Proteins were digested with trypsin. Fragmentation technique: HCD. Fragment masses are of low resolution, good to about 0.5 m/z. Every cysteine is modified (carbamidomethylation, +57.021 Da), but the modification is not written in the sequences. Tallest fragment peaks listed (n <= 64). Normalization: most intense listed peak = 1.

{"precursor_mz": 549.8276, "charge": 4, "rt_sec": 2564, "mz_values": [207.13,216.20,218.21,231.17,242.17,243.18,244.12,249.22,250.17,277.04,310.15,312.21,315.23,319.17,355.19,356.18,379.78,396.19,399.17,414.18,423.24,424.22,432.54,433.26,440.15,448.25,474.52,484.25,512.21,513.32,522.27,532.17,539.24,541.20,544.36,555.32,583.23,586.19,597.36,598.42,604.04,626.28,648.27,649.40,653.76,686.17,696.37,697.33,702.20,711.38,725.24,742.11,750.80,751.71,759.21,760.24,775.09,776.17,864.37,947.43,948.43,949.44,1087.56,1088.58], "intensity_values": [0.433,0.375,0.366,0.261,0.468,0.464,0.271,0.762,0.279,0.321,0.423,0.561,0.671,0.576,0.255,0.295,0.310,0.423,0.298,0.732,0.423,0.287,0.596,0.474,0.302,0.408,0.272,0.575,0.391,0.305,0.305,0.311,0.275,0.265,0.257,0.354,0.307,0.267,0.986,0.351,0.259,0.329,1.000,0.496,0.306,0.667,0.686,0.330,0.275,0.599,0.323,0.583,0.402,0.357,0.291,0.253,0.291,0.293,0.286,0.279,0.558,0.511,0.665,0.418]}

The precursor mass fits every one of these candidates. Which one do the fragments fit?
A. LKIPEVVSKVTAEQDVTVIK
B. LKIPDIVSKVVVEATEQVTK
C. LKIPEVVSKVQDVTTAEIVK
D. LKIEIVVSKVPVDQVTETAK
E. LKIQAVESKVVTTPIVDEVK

(D)
b and y ions that find a matching peak: 5 for A, 9 for B, 5 for C, 21 for D and 7 for E.

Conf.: 0.99
Matched peaks: 218.21 y2; 319.17 y3; 448.25 y4; 648.27 y6; 1087.56 y10; 544.36 y10++; 750.80 y14++; 242.17 b2; 355.19 b3; 484.25 b4; 597.36 b5; 696.37 b6; 555.32 b10++; 604.04 b11++; 711.38 b13++; 474.52 b13+++; 775.09 b14++; 598.42 b5 13C; 649.40 y6 13C; 697.33 b6 13C; 1088.58 y10 13C